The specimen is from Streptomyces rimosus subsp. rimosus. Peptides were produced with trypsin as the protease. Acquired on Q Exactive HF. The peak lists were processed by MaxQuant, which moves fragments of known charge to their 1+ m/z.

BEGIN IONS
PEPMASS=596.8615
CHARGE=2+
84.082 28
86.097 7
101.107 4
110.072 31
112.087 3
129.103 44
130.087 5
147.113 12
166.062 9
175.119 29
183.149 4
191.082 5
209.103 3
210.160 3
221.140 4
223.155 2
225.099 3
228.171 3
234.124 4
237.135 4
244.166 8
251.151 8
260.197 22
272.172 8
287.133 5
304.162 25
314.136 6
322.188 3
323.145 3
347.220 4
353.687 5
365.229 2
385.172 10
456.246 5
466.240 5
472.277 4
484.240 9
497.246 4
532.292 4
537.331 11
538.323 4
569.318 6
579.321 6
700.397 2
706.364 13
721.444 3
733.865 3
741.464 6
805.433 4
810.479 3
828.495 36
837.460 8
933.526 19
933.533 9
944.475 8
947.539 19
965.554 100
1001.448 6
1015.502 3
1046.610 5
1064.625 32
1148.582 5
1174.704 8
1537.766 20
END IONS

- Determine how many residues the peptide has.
  Residue count: 10.

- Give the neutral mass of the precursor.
  The expression (m/z − 1.00728) × 2 evaluates to 1191.708 Da.

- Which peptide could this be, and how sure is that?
  KVHSLRPDIK - 0.99

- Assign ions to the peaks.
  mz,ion
84.08,Imm-K-NH3
86.10,Imm-L/I
101.11,a_1
110.07,Imm-H
112.09,Imm-R-NH3
129.10,y_1-H2O
130.09,y_1-NH3
147.11,y_1
210.16,b_2-H2O
225.10,internal-HS
228.17,b_2
237.14,internal-VH
260.20,y_2
347.22,b_3-H2O
365.23,b_3
472.28,y_4
721.44,b_6
741.46,y_6
810.48,y_7-H2O
828.50,y_7
933.53,b_8
947.54,y_8-H2O
965.55,y_8
1046.61,b_9
1064.63,y_9

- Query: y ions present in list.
  y1, y2, y4, y6, y7, y8 and y9.

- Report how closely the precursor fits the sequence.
  Taking 596.8617 as the calculated m/z, the error equals -0.3 ppm.